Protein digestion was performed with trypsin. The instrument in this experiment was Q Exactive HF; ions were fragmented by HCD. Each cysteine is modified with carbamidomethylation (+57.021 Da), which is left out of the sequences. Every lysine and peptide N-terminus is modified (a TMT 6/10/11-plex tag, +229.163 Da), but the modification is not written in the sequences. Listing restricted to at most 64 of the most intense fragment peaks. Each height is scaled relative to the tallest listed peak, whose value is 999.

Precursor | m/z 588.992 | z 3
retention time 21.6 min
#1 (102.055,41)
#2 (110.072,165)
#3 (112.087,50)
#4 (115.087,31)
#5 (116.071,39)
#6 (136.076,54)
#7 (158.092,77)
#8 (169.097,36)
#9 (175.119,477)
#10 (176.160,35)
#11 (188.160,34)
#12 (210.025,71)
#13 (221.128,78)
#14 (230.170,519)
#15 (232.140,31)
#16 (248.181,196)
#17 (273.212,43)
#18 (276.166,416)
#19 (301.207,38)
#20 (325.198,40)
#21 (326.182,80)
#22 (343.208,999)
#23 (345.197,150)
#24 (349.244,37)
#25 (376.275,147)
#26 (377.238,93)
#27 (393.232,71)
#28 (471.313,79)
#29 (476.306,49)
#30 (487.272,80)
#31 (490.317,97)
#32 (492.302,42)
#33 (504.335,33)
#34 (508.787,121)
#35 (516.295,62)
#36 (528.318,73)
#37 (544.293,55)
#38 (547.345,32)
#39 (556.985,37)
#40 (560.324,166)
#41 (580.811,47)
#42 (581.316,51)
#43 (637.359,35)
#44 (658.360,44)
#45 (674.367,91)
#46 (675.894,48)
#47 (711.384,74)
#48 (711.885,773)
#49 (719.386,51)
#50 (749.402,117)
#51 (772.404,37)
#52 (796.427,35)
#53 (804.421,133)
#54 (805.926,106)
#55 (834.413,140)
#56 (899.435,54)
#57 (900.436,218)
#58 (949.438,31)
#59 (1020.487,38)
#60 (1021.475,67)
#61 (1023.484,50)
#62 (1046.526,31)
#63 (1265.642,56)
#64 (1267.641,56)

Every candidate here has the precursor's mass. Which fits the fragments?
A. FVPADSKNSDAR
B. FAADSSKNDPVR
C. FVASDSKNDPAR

Result: C, FVASDSKNDPAR.

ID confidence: 0.99
Ion assignments:
112.087 → imm. R-NH3
158.092 → y1-NH3
175.119 → y1
230.170 → tag ion
325.198 → y3-H2O
326.182 → y3-NH3
343.208 → y3
349.244 → a1
377.238 → b1
476.306 → b2
508.787 → y7^2+
547.345 → b3
560.324 → internal DSK
674.367 → internal DSKN
711.885 → b9^2+
749.402 → b5